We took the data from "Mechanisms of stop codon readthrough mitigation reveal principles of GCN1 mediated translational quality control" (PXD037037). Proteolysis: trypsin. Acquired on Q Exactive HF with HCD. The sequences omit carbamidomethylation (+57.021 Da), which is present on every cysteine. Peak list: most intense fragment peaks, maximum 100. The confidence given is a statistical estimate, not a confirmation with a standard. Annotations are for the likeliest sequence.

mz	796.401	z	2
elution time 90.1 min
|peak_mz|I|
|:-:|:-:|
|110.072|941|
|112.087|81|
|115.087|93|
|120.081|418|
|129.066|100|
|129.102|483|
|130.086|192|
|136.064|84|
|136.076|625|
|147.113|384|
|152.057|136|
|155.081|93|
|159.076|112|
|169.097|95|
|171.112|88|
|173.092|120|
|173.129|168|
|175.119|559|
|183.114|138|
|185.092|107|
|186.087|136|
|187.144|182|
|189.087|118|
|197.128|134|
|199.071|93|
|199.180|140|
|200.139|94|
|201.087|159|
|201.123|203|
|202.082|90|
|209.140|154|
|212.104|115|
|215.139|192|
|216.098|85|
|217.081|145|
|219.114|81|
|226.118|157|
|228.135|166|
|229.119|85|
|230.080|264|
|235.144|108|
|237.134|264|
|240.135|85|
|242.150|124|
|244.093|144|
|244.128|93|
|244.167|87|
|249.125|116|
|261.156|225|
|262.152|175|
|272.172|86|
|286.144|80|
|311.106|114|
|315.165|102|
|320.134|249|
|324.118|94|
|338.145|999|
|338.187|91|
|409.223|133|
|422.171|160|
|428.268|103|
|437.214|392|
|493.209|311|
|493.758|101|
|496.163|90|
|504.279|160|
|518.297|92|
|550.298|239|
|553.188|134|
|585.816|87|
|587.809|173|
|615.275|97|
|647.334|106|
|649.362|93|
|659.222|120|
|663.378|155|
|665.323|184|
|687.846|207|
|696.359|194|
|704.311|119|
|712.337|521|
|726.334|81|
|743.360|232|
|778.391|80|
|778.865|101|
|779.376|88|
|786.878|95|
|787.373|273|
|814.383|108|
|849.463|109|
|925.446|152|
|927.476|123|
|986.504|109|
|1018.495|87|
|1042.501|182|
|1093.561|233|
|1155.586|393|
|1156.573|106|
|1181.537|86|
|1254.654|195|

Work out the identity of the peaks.
147.113 y1
422.171 y3
493.209 y4
743.360 y6
814.383 y7
927.476 y8
1042.501 y9
1155.586 y10
1254.654 y11
696.359 y12^2+
201.087 b2
338.145 b3
437.214 b4
550.298 b5
665.323 b6
986.504 b9
493.758 b9^2+
585.816 b11^2+
129.102 y1-18
130.086 y1-17
244.128 y2-18
726.334 y6-17
687.846 y12-17^2+
320.134 b3-18
173.092 a2
409.223 a4
110.072 imm H

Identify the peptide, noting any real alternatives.
1) AEHVLDLAHIACN[Deamidated]K, probability 0.99

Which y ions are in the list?
y1, y3, y4, y6, y7, y8, y9, y10, y11 and y12.